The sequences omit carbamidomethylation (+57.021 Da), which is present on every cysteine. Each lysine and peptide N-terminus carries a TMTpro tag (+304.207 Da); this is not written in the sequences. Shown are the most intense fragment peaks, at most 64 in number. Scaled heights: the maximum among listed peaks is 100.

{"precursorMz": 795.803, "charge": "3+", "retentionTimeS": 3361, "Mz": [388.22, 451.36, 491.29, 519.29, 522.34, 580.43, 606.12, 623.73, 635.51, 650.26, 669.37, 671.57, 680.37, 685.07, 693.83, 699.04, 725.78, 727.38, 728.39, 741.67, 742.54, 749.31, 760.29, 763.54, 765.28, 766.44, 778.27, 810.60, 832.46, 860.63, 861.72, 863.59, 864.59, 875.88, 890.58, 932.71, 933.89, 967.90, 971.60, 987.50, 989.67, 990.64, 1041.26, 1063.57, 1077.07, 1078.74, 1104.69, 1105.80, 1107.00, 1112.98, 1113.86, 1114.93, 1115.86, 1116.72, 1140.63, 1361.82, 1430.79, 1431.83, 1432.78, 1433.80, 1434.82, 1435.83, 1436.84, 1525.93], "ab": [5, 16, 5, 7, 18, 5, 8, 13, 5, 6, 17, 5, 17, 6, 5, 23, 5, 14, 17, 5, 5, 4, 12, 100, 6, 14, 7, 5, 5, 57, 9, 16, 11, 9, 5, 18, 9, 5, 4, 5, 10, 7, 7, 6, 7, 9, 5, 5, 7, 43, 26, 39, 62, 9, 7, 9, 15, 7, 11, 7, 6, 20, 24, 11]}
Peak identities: [(451.36, "y1"), (519.29, "b2"), (522.34, "y2"), (635.51, "y3"), (699.04, "b7(2+)"), (763.54, "y4"), (766.44, "b4"), (810.60, "y9(2+)"), (860.63, "y5"), (861.72, "y5 isotope"), (863.59, "b5"), (864.59, "b5 isotope"), (875.88, "b10(2+)"), (890.58, "y10(2+)"), (932.71, "b11(2+)"), (971.60, "y6-H2O"), (989.67, "y6"), (1525.93, "b8")]
Peptide call: TLSCPTKEPQIAK, 99%
Modified residues: only the fixed ones
Elemental formula: C87[13C]21H184N20[15N]6O30S
Theoretical neutral mass: 2384.3919 Da
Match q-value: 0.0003
From protein: Protein O-glucosyltransferase 3 (POGLUT3, Q7Z4H8)
Residues: 153-165
Species: Homo sapiens
Residues the ladder does not order: T1-L2, T6-K7

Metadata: The sample derives from Homo sapiens. Cleavage enzyme: trypsin. Which instrument and fragmentation? Orbitrap Eclipse and CID. Low-resolution MS/MS; allow 0.5 m/z on fragment masses.